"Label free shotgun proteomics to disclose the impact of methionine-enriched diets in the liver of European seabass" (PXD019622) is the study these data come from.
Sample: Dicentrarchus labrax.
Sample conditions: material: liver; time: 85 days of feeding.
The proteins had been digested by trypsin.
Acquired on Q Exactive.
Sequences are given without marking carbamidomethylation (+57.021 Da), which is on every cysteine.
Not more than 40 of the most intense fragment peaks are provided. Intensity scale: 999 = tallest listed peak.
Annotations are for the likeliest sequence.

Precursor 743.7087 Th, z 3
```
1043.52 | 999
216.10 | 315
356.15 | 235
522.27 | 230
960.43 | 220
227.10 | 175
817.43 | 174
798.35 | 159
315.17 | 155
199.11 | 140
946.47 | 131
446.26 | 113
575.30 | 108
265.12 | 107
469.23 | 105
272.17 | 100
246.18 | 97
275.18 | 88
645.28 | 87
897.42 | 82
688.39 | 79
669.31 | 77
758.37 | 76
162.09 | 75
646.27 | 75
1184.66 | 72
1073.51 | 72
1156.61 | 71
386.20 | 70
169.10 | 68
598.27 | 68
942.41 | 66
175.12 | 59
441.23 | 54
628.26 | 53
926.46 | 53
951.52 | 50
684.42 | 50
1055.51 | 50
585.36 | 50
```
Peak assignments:
  246.18 y2 +VK
  446.26 y4 +AE
  575.30 y5 +E
  688.39 y6 +I
  817.43 y7 +E
  946.47 y8 +E
  1043.52 y9 +P
  522.27 y9 2+
  1156.61 y10 +L
  216.10 b2 +TN
  315.17 b3 +V
  386.20 b4 +A
  645.28 b7 +GSD
  758.37 b8 +L
  960.43 b10 +SD
  1073.51 b11 +L
  628.26 b7-NH3
  942.41 b10-H2O
  1055.51 b11-H2O
  199.11 int PE-CO
  227.10 int PE
  356.15 int PEE
  469.23 int LPEE
  598.27 int PEEIE
  669.31 int PEEIEA
Interpretation: TNVAGSDLSDLLPEEIEAEVK, secure, 99%
Modified residues: none | Share of listed intensity explained: 78% | Bonds covered: 14 of 20 | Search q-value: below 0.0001 | Order not fixed by the main ion series: T1-N2, G5-D7, S9-D10, A18-E19, V20-K21